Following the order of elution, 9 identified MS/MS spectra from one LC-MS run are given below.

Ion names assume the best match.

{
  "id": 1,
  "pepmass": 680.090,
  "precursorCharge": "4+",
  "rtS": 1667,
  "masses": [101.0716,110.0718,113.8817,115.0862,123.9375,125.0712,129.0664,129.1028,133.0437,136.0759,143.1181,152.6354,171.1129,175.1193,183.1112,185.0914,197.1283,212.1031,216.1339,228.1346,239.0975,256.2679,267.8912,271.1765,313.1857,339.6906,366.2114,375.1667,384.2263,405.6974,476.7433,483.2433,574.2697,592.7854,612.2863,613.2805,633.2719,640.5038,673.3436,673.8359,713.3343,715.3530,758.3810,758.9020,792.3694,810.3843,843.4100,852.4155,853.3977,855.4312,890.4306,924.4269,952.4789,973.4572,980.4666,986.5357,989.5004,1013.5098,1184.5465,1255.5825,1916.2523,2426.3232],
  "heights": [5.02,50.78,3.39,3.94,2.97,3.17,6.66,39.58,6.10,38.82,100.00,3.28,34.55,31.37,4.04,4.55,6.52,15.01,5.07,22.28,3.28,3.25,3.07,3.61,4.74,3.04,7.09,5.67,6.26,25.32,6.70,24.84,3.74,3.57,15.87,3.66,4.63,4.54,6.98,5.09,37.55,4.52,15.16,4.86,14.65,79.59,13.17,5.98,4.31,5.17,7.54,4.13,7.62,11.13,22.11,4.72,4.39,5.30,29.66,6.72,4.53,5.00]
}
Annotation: y1 +R (175.1193), y4 +GNH (483.2433), y5 +E (612.2863), y6 +T (713.3343), y7 +P (810.3843), y7 2+ (405.6974), y8 +Y (973.4572), y10 +PN (1184.5465), y11 +A (1255.5825), b2 +GL (171.1129), b3 +G (228.1346), y7-H2O (792.3694), a2 (143.1181), internal-GA-CO (101.0716), internal-GA (129.0664), internal-PS (185.0914), internal-PN (212.1031), internal-SK (216.1339), internal-PSK (313.1857), internal-PNY (375.1667), internal-PSKA (384.2263), H immonium (110.0718), C(cam) immonium (133.0437), Y immonium (136.0759)
Potential peptides: {"GLGAC(cam)TSRPIHPSKAPNYPTEGNHR": 0.90}
Calculated mass: 2716.3252 Da; Protein match: NIF3-like protein 1 (NIF3L1, Q9GZT8); Position in protein: 144-168; Neutral mass: 2716.331 Da

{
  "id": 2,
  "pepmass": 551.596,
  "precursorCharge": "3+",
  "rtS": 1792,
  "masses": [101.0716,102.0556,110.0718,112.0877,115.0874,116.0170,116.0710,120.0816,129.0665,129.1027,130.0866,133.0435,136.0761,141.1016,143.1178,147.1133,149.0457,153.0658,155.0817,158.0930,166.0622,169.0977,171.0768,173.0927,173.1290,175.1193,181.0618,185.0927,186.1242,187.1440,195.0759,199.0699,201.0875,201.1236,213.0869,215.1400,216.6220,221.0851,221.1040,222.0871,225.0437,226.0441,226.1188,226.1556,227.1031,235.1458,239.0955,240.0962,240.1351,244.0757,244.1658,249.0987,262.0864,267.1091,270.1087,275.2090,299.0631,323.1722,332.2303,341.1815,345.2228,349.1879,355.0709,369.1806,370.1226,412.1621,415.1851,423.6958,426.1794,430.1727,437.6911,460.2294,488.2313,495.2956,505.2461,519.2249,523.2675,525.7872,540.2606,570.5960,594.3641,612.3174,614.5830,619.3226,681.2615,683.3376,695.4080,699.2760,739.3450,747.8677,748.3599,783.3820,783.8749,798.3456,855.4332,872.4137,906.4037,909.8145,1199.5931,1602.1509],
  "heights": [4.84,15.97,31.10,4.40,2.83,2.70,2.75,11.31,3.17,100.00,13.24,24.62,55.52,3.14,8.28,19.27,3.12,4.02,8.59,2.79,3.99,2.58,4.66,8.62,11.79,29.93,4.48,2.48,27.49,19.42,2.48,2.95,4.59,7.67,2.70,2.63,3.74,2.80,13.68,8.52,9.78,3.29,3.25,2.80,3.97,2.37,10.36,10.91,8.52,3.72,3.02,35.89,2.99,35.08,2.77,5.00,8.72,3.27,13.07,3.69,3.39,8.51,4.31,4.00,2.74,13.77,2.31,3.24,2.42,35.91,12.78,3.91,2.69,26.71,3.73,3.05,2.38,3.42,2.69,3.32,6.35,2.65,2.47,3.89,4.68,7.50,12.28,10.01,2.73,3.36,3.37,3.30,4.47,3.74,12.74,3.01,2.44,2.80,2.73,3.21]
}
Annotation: y1 +K (147.1133), y2 +K (275.2090), y3 +G (332.2303), y4 +Y (495.2956), y5 +V (594.3641), y6 +T (695.4080), y7 +C(cam) (855.4332), y11 2+ (612.3174), b2 +EH (267.1091), b3 +Y (430.1727), b6 +PN(deam)G (699.2760), b7 +V (798.3456), y1-H2O (129.1027), y1-NH3 (130.0866), b2-H2O (249.0987), b3-H2O (412.1621), b6-H2O (681.2615), a1 (102.0556), internal-PN(deam)G (270.1087), internal-YGK (349.1879), internal-PN(deam)GV (369.1806), H immonium (110.0718), C(cam) immonium (133.0435), Y immonium (136.0761)
Potential peptides: {"EHYPN(deam)GVC(cam)TVYGKK": 0.99}
Calculated mass: 1651.7664 Da; Protein match: F-actin-capping protein subunit alpha-2 (CAPZA2, P47755); Position in protein: 134-147; Neutral mass: 1651.766 Da

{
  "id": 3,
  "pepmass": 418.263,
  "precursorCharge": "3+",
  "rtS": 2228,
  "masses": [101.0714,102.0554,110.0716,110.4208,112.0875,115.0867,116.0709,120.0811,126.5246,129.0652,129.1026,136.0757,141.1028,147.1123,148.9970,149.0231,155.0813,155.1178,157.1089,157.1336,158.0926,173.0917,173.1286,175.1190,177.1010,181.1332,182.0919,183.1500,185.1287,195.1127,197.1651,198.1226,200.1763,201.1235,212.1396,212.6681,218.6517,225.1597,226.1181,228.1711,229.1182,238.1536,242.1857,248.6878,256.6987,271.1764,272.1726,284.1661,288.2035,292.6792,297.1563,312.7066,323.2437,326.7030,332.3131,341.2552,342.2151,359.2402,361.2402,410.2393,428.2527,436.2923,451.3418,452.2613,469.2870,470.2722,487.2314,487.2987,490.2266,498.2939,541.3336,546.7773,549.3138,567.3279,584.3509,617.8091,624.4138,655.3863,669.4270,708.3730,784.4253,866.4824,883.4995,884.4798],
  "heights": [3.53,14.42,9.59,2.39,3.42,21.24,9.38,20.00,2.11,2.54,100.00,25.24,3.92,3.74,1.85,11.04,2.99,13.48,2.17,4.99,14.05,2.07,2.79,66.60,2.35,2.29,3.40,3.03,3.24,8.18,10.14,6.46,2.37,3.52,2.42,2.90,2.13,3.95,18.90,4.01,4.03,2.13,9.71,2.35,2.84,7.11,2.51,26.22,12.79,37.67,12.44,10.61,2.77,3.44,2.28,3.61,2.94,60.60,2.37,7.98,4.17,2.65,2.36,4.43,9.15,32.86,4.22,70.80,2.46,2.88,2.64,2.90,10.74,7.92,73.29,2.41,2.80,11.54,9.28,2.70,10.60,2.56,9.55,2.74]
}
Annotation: y1 +R (175.1190), y2 +L (288.2035), y3 +A (359.2402), y4 +Q (487.2987), y5 +P (584.3509), y5 2+ (292.6792), y6 +A (655.3863), y7 +E (784.4253), y8 +V (883.4995), b2 +KL (242.1857), b6 (669.4270), y1-H2O (157.1089), y1-NH3 (158.0926), y2-NH3 (271.1764), y3-NH3 (342.2151), y4-H2O (469.2870), y4-NH3 (470.2722), y5-NH3 (567.3279), y5-NH3 2+ (284.1661), b2-NH3 (225.1597), b4-H2O (451.3418), b6-NH3 2+ (326.7030), internal-AL-CO (157.1336), internal-AL (185.1287), internal-PQ-CO (198.1226), internal-KV-CO (200.1763), internal-VE-CO (201.1235), internal-PQ (226.1181), internal-KV (228.1711), internal-VE (229.1182), internal-APQ (297.1563), internal-LKV (341.2552), internal-PQAL (410.2393), internal-KVEA (428.2527), Q immonium (101.0714), E immonium (102.0554), R-NH3 immonium (112.0875)
Potential peptides: {"KLKVEAPQALR": 0.99}
Calculated mass: 1251.7663 Da; Protein match: Adenosine kinase (ADK, P55263); Position in protein: 12-22; Neutral mass: 1251.767 Da

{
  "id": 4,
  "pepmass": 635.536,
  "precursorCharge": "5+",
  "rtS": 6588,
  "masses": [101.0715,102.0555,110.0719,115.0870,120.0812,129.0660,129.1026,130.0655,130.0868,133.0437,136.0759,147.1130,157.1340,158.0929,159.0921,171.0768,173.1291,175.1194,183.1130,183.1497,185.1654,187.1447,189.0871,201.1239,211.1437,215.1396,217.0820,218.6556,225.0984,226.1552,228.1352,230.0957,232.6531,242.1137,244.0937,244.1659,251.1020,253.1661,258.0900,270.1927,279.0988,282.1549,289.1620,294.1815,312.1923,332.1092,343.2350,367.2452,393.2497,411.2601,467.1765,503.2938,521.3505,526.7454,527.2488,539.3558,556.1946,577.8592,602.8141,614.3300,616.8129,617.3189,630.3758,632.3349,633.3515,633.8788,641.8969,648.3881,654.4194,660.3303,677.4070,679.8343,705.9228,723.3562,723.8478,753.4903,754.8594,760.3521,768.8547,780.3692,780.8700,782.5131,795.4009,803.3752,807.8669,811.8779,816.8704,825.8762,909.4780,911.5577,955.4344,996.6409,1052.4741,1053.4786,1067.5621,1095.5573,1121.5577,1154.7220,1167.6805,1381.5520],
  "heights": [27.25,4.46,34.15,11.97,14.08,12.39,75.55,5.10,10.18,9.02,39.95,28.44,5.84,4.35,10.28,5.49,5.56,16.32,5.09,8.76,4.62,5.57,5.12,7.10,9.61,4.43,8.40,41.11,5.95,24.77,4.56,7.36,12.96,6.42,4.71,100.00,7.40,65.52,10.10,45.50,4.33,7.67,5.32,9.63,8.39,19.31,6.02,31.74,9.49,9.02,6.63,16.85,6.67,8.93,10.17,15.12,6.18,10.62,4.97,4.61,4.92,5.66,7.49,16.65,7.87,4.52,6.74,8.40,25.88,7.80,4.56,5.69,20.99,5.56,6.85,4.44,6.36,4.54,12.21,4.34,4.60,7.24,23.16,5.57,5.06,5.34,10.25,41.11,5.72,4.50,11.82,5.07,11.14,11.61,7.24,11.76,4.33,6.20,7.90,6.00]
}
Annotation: y1 +K (147.1130), y2 +P (244.1659), y3 +V (343.2350), y6 +PLT (654.4194), y7 +K (782.5131), y9 +TL (996.6409), y11 +GT (1154.7220), y11 2+ (577.8592), y12 2+ +Q (641.8969), y13 2+ +A (677.4070), y14 2+ +G (705.9228), b2 +IR (270.1927), b3 +P (367.2452), b4 2+ +P (232.6531), b6 +PS (648.3881), b9 +SSS (909.4780), b10 +W (1095.5573), b11 2+ +H (616.8129), b12 2+ +S (660.3303), b14 2+ +GC(cam) (768.8547), b15 2+ +N (825.8762), b22 3+ (760.3521), y1-H2O (129.1026), y1-NH3 (130.0868), y2-H2O (226.1552), y5-H2O (539.3558), b2-NH3 (253.1661), b3-H2O 2+ (175.1194), b6-H2O (630.3758), b13-H2O 2+ (679.8343), b15-H2O 2+ (816.8704), a10 (1067.5621), internal-GA (129.0660), internal-TV-CO (173.1291), internal-TV-H2O (183.1130), internal-PL-CO (183.1497), internal-TL-CO (187.1447), internal-TV (201.1239), internal-PL (211.1437), internal-TL (215.1396), internal-HS (225.0984), internal-NL (228.1352), internal-PLT-H2O (294.1815), internal-PLT (312.1923), internal-PLTV (411.2601), Q immonium (101.0715), H immonium (110.0719), C(cam) immonium (133.0437), W immonium (159.0921), b11 2+ isotope (617.3189)
Potential peptides: {"IRPPPSSSSWHSGC(cam)NLGAQGTTLKPLTVPK": 0.99}
Calculated mass: 3172.6452 Da; Protein match: Ras association domain-containing protein 2 (RASSF2, P50749); Position in protein: 77-106; Neutral mass: 3172.644 Da

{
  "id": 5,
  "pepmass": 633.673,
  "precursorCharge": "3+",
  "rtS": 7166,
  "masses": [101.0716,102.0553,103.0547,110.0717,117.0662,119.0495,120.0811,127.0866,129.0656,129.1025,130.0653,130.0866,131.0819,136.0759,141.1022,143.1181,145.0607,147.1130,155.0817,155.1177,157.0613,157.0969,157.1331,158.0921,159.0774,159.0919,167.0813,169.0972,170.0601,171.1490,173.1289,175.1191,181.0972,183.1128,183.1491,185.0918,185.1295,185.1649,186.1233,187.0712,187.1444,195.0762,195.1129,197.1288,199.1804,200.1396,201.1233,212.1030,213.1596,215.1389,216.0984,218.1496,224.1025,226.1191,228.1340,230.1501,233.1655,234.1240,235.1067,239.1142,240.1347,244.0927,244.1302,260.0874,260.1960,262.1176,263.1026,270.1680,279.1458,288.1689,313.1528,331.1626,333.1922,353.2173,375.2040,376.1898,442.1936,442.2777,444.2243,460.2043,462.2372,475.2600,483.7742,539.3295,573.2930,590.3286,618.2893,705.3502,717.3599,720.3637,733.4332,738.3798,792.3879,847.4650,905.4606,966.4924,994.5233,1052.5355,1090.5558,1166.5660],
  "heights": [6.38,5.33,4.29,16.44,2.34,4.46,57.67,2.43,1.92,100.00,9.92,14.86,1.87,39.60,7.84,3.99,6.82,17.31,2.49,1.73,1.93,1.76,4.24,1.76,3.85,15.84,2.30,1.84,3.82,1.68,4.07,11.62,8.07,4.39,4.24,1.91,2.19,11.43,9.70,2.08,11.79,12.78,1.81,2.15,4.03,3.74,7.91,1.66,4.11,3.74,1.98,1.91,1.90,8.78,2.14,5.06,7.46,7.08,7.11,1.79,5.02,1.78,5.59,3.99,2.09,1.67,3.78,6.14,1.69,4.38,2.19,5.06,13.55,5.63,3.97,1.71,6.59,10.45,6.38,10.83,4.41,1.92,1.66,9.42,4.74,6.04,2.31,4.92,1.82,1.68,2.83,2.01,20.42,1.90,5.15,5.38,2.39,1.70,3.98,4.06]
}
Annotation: y1 +K (147.1130), y2 +W (333.1922), y3 +E (462.2372), y4 +K (590.3286), y5 +D (705.3502), y6 +S (792.3879), y7 +I (905.4606), y8 +F (1052.5355), y9 +N (1166.5660), b2 +TK (230.1501), b6 (733.4332), b7 +N (847.4650), b8 +F (994.5233), y1-H2O (129.1025), y1-NH3 (130.0866), y3-H2O (444.2243), y4-NH3 (573.2930), b4-H2O 2+ (228.1340), internal-SDK-H2O (313.1528), internal-SDK (331.1626), internal-FIN (375.2040), internal-SDKE (460.2043), E immonium (102.0553), F immonium (120.0811), W immonium (159.0919)
Potential peptides: {"TKKDFINFISDKEWK": 0.99}
Calculated mass: 1897.9938 Da; Protein match: Thioredoxin-related transmembrane protein 1 (TMX1, Q9H3N1); Position in protein: 119-133; Neutral mass: 1897.997 Da

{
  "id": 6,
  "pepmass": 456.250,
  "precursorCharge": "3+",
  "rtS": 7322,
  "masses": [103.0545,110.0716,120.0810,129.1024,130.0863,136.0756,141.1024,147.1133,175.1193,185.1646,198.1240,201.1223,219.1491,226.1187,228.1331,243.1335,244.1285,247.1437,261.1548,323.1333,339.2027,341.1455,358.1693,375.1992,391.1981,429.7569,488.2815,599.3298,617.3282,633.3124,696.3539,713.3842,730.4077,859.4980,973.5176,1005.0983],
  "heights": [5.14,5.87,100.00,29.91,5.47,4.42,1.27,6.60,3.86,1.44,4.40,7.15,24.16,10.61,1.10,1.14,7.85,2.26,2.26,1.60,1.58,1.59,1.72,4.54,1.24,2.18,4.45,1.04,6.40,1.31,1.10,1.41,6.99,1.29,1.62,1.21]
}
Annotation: y1 +K (147.1133), y2 +N (261.1548), y3 +N (375.1992), y4 +I (488.2815), y5 +E (617.3282), y6 +I (730.4077), y7 2+ +K (429.7569), y8 +N(deam) (973.5176), b2 +FV (247.1437), y1-H2O (129.1024), y1-NH3 (130.0863), y2-NH3 (244.1285), y3-NH3 (358.1693), y6-NH3 (713.3842), a2 (219.1491), internal-IN (228.1331), internal-IE (243.1335), internal-FN(deam)K (391.1981), F immonium (120.0810)
Potential peptides: {"FVFN(deam)KIEINNK": 0.99}
Calculated mass: 1365.7293 Da; Protein match: Interleukin-1 beta (IL1B, P01584); Position in protein: 215-225; Neutral mass: 1365.728 Da

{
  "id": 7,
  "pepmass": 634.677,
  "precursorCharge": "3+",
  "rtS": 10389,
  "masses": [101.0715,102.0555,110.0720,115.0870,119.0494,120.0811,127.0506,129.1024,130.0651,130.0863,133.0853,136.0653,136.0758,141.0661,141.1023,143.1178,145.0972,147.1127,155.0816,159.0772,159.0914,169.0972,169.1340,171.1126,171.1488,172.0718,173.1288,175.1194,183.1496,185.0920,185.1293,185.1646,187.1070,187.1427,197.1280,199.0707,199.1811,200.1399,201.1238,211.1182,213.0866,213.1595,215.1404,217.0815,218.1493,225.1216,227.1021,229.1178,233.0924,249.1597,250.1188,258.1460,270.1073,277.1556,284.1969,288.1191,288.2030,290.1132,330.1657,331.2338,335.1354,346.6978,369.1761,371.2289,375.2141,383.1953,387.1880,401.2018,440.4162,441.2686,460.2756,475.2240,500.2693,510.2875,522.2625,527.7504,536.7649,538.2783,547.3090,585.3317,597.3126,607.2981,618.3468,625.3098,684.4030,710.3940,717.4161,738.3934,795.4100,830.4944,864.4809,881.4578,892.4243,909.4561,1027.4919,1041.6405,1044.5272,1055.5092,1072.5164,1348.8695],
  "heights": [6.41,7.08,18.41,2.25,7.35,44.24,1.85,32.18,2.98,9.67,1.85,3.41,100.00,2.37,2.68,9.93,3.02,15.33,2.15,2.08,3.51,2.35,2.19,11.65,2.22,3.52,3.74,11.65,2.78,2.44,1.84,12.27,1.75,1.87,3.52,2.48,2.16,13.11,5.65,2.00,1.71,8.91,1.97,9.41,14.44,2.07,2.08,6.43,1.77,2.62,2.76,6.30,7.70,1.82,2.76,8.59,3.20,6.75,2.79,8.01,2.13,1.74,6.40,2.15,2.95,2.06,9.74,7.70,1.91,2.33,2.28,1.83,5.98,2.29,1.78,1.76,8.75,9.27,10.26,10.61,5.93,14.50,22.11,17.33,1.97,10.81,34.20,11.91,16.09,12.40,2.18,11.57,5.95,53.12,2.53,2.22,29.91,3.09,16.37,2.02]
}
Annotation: y1 +K (147.1127), y2 +A (218.1493), y3 +I (331.2338), y4 +E (460.2756), y5 +S (547.3090), y6 +A (618.3468), y7 +V (717.4161), y8 +I (830.4944), b3 +RAF (375.2141), b4 +Y (538.2783), b5 +S (625.3098), b6 +L (738.3934), b7 +G (795.4100), b8 +N (909.4561), b9 +Y (1072.5164), b9 2+ (536.7649), y1-H2O (129.1024), y1-NH3 (130.0863), y2-H2O (200.1399), y2-NH3 (201.1238), b2-NH3 (211.1182), b5-H2O (607.2981), b8-NH3 (892.4243), a5 (597.3126), a6 (710.3940), a8 (881.4578), a9 (1044.5272), internal-AS-H2O (141.0661), internal-LG-CO (143.1178), internal-AS (159.0772), internal-LG (171.1126), internal-GN (172.0718), internal-IA (185.1293), internal-IV-CO (185.1646), internal-SE-H2O (199.0707), internal-IV (213.1595), internal-SE (217.0815), internal-YI-CO (249.1597), internal-SLG (258.1460), internal-ASE-H2O (270.1073), internal-YI (277.1556), internal-IVA (284.1969), internal-ASE (288.1191), internal-SEI (330.1657), internal-GNY (335.1354), internal-IVAS (371.2289), internal-VASE (387.1880), internal-ASEI (401.2018), E immonium (102.0555), F immonium (120.0811), Y immonium (136.0758)
Potential peptides: {"RAFYSLGNYIVASEIAK": 0.99}
Calculated mass: 1901.0047 Da; Protein match: UMP-CMP kinase 2, mitochondrial (CMPK2, Q5EBM0); Position in protein: 304-320; Neutral mass: 1901.009 Da

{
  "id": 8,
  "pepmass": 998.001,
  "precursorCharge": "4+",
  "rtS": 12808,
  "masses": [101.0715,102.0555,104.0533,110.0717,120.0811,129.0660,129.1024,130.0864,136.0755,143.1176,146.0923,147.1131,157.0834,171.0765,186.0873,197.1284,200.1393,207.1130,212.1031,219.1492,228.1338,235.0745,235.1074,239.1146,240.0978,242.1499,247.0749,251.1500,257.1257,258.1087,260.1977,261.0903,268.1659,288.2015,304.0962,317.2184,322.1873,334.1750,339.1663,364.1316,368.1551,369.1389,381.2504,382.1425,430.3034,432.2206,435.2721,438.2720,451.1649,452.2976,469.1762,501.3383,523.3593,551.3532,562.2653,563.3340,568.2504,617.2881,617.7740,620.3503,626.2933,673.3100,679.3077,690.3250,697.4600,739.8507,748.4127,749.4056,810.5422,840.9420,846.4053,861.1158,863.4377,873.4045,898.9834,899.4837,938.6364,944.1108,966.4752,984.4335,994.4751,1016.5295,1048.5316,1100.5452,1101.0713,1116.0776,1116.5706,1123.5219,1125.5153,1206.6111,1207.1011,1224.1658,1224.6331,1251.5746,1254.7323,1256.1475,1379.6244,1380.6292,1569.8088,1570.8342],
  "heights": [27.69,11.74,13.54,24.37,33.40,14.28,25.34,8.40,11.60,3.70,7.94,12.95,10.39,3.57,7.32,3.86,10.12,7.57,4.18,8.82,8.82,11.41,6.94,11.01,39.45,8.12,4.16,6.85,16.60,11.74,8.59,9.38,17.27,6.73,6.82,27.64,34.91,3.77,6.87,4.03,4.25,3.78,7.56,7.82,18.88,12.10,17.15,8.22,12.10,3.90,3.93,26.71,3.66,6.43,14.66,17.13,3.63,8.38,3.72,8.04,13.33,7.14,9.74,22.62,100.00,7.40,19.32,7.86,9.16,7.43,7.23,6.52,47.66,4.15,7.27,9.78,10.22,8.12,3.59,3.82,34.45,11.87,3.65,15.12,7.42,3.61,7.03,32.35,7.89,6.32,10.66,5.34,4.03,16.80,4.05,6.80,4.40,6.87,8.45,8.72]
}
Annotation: y1 +K (147.1131), y2 +L (260.1977), y3 +G (317.2184), y4 +L (430.3034), y5 +A (501.3383), y7 +PV (697.4600), y8 +I (810.5422), y9 +K (938.6364), y12 +SND (1254.7323), y17 2+ (898.9834), y22 2+ (1206.6111), y23 2+ +V (1256.1475), b3 +ALH (322.1873), b4 +L (435.2721), b5 +Q (563.3340), b6 +G (620.3503), b7 +Q (748.4127), b8 +D (863.4377), b8 2+ (432.2206), b9 +M (994.4751), b10 +E (1123.5219), b10 2+ (562.2653), b11 +Q (1251.5746), b11 2+ (626.2933), b12 +Q (1379.6244), b12 2+ (690.3250), b13 2+ +V (739.8507), y1-H2O (129.1024), y1-NH3 (130.0864), y16-NH3 2+ (840.9420), b8-NH3 (846.4053), b11-H2O 2+ (617.2881), b11-NH3 2+ (617.7740), internal-QG (186.0873), internal-PV (197.1284), internal-QV-CO (200.1393), internal-FS-CO (207.1130), internal-QV (228.1338), internal-SM(ox) (235.0745), internal-FS (235.1074), internal-EQ-H2O (240.0978), internal-LQ (242.1499), internal-DM (247.0749), internal-LH (251.1500), internal-QQ (257.1257), internal-EQ (258.1087), internal-ME (261.0903), internal-PVA (268.1659), internal-VFS (334.1750), internal-FSM(ox)-H2O (364.1316), internal-IPVA (381.2504), internal-FSM(ox) (382.1425), internal-PVALG (438.2720), internal-FSM(ox)S (469.1762), internal-PVALGL (551.3532), Q immonium (101.0715), E immonium (102.0555), M immonium (104.0533), H immonium (110.0717), F immonium (120.0811), y17 2+ isotope (899.4837), b12 isotope (1380.6292)
Potential peptides: {"ALHLQGQDMEQQVVFSM(ox)SFVQGEESNDKIPVALGLK": 0.99}
Calculated mass: 3987.9710 Da; Protein match: Interleukin-1 beta (IL1B, P01584); Position in protein: 144-179; Neutral mass: 3987.975 Da

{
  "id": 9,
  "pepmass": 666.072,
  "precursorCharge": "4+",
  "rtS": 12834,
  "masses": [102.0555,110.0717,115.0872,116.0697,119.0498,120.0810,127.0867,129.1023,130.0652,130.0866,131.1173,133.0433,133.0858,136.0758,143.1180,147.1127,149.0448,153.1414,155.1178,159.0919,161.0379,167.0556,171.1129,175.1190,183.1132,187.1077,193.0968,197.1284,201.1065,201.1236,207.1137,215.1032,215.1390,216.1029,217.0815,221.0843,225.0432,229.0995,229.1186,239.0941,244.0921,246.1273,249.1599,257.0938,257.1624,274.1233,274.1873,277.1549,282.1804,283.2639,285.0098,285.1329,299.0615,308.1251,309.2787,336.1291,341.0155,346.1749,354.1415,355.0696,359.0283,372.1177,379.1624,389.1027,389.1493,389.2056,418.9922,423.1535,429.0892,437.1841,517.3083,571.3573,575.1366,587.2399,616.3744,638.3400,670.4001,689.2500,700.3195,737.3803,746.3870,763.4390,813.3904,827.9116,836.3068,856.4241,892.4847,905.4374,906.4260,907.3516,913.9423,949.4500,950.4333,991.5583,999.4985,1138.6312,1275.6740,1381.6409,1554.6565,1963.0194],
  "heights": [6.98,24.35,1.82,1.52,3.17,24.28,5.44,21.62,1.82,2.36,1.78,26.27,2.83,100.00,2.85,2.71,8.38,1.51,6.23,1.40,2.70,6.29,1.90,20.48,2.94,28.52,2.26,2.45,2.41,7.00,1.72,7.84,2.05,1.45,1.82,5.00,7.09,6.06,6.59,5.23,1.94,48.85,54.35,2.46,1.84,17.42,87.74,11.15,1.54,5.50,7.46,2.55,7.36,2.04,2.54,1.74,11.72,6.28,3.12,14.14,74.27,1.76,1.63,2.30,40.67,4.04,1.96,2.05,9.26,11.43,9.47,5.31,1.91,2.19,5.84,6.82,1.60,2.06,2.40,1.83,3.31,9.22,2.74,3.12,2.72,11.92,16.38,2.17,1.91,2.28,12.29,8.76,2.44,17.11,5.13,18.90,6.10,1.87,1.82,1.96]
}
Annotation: y1 +R (175.1190), y2 +V (274.1873), y4 +KD (517.3083), y5 +V (616.3744), y6 +F (763.4390), y7 +E (892.4847), y8 +V (991.5583), y9 +F (1138.6312), y10 +H (1275.6740), y10 2+ (638.3400), y12 2+ +SE (746.3870), y13 2+ +Y (827.9116), y14 2+ +G (856.4241), y15 2+ +N(deam) (913.9423), y16 2+ +A (949.4500), b2 +YI (277.1549), b3 +C(cam) (437.1841), b8 (950.4333), y2-NH3 (257.1624), y12-H2O 2+ (737.3803), y15-NH3 2+ (905.4374), a2 (249.1599), internal-VA-CO (143.1180), internal-VA (171.1129), internal-DV-CO (187.1077), internal-LD-CO (201.1236), internal-DV (215.1032), internal-SE (217.0815), internal-LD (229.1186), internal-AN(deam)G (244.0921), internal-IC(cam)-CO (246.1273), internal-IC(cam) (274.1233), internal-HF (285.1329), internal-GYS (308.1251), internal-SEH-H2O (336.1291), internal-SEH (354.1415), internal-C(cam)LD (389.1493), internal-N(deam)GYS (423.1535), E immonium (102.0555), H immonium (110.0717), F immonium (120.0810), C(cam) immonium (133.0433), Y immonium (136.0758)
Potential peptides: {"YIC(cam)LDVAN(deam)GYSEHFVEFVKDVR": 0.99}
Calculated mass: 2660.2581 Da; Protein match: GMP reductase 2 (GMPR2, Q9P2T1); Position in protein: 125-146; Neutral mass: 2660.259 Da

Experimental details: Organism(s): Homo sapiens. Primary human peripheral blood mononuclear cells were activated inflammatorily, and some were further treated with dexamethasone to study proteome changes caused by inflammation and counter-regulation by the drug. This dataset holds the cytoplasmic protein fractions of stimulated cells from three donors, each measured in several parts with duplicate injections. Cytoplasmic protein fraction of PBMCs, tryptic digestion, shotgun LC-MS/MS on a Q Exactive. The sample: material: peripheral blood mononuclear cells; treatment: inflammatory stimulation; extract: cytoplasmic protein fraction; method: Q Exactive, shotgun LC-MS/MS. For digestion, trypsin was used. Spectra were acquired by HCD fragmentation.